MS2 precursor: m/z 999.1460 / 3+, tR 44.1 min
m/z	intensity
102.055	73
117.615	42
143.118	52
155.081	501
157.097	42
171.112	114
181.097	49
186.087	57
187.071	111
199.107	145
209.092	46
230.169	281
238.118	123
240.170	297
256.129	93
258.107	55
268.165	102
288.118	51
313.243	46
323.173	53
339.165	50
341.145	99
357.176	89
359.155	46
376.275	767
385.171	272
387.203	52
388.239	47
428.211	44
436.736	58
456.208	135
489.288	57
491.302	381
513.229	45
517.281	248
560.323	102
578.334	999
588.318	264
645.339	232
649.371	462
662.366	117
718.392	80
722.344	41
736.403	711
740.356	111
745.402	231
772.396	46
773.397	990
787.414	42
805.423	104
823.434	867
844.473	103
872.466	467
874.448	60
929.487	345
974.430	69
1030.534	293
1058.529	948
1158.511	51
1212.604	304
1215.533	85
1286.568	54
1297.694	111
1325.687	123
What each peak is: 376.275 [y1 +K(tmt)] | 491.302 [y2 +D] | 578.334 [y3 +S] | 649.371 [y4 +A] | 736.403 [y5 +S] | 823.434 [y6 +S] | 974.430 [y7 +C(triox)] | 1158.511 [y9 +PS] | 1215.533 [y10 +G] | 1286.568 [y11 +A] | 388.239 [b2 +(tmt)-GT] | 517.281 [b3 +E] | 588.318 [b4 +A] | 645.339 [b5 +G] | 773.397 [b6 +Q] | 872.466 [b7 +V] | 929.487 [b8 +G] | 1058.529 [b9 +E] | 1212.604 [b11 +PG] | 1325.687 [b12 +I] | 560.323 [y3-18] | 718.392 [y5-18] | 805.423 [y6-18] | 489.288 [a3] | 745.402 [a6] | 844.473 [a7] | 1030.534 [a9] | 1297.694 [a12] | 143.118 [internal GI-28] | 155.081 [internal PG] | 157.097 [internal VG] | 171.112 [internal GI] | 181.097 [internal PT-18] | 186.087 [internal GQ] | 187.071 [internal GE] | 199.107 [internal PT] | 238.118 [internal PTG-18] | 256.129 [internal PTG] | 258.107 [internal EAG] | 268.165 [internal PGI] | 288.118 [internal TGE] | 341.145 [internal GEPG] | 359.155 [internal TEAG] | 385.171 [internal PTGE] | 456.208 [internal PTGEA] | 513.229 [internal PTGEAG] | 102.055 [Imm-E] | 230.169 [intact tag]
Proposed peptide: (tmt)-GTEAGQVGEPGIPTGEAGPSC(triox)SSASDK(tmt) [very likely]
Modifications: a TMT 6/10/11-plex tag on the N-terminus, trioxidation on C21 and a TMT 6/10/11-plex tag on K27
Chemical formula: C116[13C]8H201N31[15N]2O50S
From protein: Protein phosphatase 1G (PPM1G, O15355)
Residues: 221-247
Taxon: Homo sapiens

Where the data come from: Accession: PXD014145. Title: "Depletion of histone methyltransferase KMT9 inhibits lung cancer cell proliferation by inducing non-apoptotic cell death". Species: Homo sapiens. Experimental condition: strain: A549; material: cells; time: 3 days after transfection; medium: DMEM with 10% fetal calf serum; mixed conditions: siControl and siKMT9alpha knock-down, 4 replicates each. Digestion enzyme: trypsin. MS2 spectra: HCD, acquired on Q Exactive.